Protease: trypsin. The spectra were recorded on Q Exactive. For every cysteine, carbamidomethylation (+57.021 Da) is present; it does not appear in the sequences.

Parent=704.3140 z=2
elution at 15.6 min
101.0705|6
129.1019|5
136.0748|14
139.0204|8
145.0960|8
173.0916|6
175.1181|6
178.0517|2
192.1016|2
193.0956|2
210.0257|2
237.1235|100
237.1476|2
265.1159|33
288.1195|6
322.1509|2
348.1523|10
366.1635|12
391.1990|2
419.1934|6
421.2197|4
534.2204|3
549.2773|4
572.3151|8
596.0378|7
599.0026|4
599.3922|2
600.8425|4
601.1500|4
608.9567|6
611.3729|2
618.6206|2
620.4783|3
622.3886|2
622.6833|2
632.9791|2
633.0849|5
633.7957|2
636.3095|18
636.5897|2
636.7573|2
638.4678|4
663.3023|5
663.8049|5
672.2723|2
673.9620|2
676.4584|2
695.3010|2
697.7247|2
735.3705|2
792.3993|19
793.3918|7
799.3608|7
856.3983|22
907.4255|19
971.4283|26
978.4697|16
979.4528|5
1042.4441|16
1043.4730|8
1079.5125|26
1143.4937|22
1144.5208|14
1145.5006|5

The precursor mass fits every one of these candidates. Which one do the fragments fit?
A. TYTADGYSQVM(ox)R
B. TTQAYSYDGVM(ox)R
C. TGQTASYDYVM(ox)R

A - TYTADGYSQVM(ox)R. Matched fragment ions of the b and y series: 12 for A, 3 for B and 3 for C.

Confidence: near certain
Peak labels: 101.0705 (immonium Q), 136.0748 (immonium Y), 145.0960 (internal-TA-CO), 173.0916 (internal-TA), 175.1181 (y1), 237.1235 (a2), 265.1159 (b2), 288.1195 (internal-TAD), 322.1509 (y2), 348.1523 (b3-H2O), 366.1635 (b3), 419.1934 (b4-H2O), 421.2197 (y3), 534.2204 (b5-H2O), 549.2773 (y4), 572.3151 (y5-CH4SO), 636.3095 (y5), 695.3010 (parent-H2O 2+), 735.3705 (y6-CH4SO), 792.3993 (y7-CH4SO), 799.3608 (y6), 856.3983 (y7), 907.4255 (y8-CH4SO), 971.4283 (y8), 1042.4441 (y9), 1143.4937 (y10)